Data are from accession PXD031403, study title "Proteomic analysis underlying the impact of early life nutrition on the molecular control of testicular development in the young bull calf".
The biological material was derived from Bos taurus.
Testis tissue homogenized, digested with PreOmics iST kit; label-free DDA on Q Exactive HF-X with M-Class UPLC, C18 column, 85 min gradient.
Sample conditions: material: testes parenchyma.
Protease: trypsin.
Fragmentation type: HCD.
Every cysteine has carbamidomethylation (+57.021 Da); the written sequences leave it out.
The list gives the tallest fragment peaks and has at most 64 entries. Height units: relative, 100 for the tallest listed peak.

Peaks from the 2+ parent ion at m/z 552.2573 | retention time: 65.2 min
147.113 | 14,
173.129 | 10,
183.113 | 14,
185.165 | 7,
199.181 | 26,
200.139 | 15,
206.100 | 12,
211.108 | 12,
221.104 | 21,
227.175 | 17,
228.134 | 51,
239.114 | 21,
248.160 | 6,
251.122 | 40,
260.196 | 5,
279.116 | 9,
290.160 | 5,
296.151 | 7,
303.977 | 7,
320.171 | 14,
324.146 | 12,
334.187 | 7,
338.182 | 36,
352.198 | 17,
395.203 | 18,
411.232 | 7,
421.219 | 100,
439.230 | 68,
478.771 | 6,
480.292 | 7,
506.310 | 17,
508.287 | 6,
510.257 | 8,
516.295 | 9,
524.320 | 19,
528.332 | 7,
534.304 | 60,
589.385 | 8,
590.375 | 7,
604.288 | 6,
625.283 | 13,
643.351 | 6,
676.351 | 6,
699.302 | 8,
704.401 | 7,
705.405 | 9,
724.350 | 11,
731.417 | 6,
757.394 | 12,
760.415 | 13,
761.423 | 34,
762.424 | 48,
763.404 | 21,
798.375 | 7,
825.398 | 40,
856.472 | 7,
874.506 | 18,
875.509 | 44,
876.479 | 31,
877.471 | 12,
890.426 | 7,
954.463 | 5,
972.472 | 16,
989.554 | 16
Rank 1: MFTVDSFEK
Match probability: 90%
Monoisotopic mass: 1102.5005 Da
Precursor mass error: -0.4 ppm
Share of listed intensity explained: 14%
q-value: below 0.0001
From protein: tRNA (guanine(37)-N(1))-methyltransferase (TRMT5, Q3MHN8)
Protein positions: 143-151
Protein's organism: Bos taurus
Observed mass: 1102.500 Da
Residues the ladder does not order: S6-E8
Peak assignments: 147.113 (y1+); 251.122 (a2+); 279.116 (b2+); 510.257 (y4+); 625.283 (y5+); 724.350 (y6+); 825.398 (y7+); 954.463 (y8-H2O+); 972.472 (y8+)